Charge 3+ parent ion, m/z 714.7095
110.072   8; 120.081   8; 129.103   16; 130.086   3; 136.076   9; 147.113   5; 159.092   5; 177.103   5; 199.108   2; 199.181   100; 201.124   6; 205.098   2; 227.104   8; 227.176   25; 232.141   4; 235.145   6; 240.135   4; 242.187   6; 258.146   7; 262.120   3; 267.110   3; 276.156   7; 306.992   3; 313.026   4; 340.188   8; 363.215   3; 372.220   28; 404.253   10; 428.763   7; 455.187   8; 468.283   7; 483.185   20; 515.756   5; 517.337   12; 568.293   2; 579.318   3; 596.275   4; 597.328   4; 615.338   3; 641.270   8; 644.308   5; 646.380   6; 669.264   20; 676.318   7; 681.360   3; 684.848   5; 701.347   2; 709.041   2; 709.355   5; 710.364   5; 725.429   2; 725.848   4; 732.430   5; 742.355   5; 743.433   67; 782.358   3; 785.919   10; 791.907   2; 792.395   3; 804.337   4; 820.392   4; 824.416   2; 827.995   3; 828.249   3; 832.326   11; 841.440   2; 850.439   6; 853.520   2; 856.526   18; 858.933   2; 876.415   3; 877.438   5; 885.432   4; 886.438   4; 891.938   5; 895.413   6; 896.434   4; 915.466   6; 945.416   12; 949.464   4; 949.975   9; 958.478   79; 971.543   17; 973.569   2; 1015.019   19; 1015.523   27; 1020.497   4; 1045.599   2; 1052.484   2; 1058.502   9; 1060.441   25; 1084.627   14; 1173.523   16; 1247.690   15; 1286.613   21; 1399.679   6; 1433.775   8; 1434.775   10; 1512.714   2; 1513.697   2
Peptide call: IISEEHWYLDLPELKEK 0.99
Modifications: none
Molecular formula: C100H152N22O30
Precursor mass error: +1.0 ppm
Intensity explained: 69%
Bonds covered: 15 of 16
Source protein: M-phase phosphoprotein 6 (MPHOSPH6, Q99547)
Residues: 38-54
Species: Homo sapiens
Peak labels: [(110.072, "imm. H"), (129.103, "y1-H2O+"), (130.086, "y1-NH3+"), (136.076, "imm. Y"), (147.113, "y1+"), (159.092, "imm. W"), (199.108, "int PE-CO"), (199.181, "a2+"), (201.124, "int IS"), (227.104, "int PE"), (227.176, "b2+"), (242.187, "int LK"), (258.146, "y2-H2O+"), (267.110, "int EH"), (276.156, "y2+"), (340.188, "int LPE"), (363.215, "y6-H2O++"), (372.220, "y6++"), (404.253, "y3+"), (428.763, "y7++"), (468.283, "int PELK"), (483.185, "int SEEH"), (517.337, "y4+"), (597.328, "int PELKE"), (615.338, "y10-H2O++"), (646.380, "y5+"), (681.360, "a6+"), (709.041, "p-NH3+++"), (709.355, "b6+"), (725.429, "y6-H2O+"), (743.433, "y6+"), (785.919, "y12++"), (841.440, "y13-H2O++"), (850.439, "y13++"), (949.464, "y15-H2O++"), (949.975, "y15-NH3++"), (958.478, "y15++"), (971.543, "y8+"), (1015.019, "y16++"), (1015.523, "y16++ 13C"), (1058.502, "b8+"), (1084.627, "y9+"), (1247.690, "y10+"), (1286.613, "b10+"), (1433.775, "y11+"), (1434.775, "y11+ 13C")]

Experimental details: Origin (species): Homo sapiens. Proteolysis was carried out with trypsin. Fragmentation method: HCD.